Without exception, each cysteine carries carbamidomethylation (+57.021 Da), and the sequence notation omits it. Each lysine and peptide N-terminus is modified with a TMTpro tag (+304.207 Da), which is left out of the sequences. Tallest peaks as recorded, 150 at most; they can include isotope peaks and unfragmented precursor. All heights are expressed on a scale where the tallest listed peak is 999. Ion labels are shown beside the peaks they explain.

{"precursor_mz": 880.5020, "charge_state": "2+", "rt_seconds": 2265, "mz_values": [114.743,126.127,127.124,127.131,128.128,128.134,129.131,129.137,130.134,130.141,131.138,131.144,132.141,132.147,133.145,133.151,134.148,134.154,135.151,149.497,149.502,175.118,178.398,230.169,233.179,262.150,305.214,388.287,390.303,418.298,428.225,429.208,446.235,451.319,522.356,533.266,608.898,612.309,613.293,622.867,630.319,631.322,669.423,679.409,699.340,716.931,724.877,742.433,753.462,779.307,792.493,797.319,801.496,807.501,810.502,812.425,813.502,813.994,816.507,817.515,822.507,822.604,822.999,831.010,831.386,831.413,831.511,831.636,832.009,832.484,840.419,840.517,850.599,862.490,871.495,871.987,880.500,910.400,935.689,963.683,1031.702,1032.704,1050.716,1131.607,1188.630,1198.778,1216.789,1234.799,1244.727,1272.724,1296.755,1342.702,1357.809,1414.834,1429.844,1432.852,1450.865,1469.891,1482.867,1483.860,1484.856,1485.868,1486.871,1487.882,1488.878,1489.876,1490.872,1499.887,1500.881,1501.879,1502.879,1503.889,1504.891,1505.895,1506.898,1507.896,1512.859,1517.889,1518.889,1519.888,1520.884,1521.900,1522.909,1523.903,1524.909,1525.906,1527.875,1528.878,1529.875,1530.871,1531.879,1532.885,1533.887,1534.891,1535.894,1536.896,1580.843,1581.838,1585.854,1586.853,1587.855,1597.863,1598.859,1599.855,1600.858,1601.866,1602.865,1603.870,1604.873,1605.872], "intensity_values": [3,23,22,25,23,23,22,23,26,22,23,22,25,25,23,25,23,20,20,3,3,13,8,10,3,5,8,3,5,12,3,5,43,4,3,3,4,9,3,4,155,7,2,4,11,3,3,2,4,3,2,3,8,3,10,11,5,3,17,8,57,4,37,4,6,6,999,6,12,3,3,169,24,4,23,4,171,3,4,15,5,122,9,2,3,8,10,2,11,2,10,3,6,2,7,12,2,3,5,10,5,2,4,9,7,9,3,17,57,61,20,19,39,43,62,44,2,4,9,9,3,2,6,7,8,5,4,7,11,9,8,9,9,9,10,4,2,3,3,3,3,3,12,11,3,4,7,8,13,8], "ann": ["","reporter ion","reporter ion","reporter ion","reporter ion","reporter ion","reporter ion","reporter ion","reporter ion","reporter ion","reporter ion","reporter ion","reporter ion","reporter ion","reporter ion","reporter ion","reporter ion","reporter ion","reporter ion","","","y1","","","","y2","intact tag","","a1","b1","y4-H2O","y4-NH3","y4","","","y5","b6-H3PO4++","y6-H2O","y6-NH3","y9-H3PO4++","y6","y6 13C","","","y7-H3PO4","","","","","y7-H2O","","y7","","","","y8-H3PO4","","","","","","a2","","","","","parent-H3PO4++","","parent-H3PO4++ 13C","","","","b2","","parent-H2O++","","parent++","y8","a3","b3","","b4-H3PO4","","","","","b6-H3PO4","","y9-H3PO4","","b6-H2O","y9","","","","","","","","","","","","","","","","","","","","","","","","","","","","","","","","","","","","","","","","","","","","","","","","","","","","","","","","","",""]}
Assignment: LKLS[Phospho]PSPSSR [secure]
Precursor error: +0.2 ppm
Explained intensity: 66%
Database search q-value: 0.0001
Measured neutral mass: 1758.989 Da
Residues the ladder does not order: P7-S8

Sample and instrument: Taxonomy: Homo sapiens. Recorded for this sample: extract: phosphopeptide enrichment (Fe-NTA). Digest: trypsin. MS2 spectra: HCD, acquired on Orbitrap Fusion Lumos.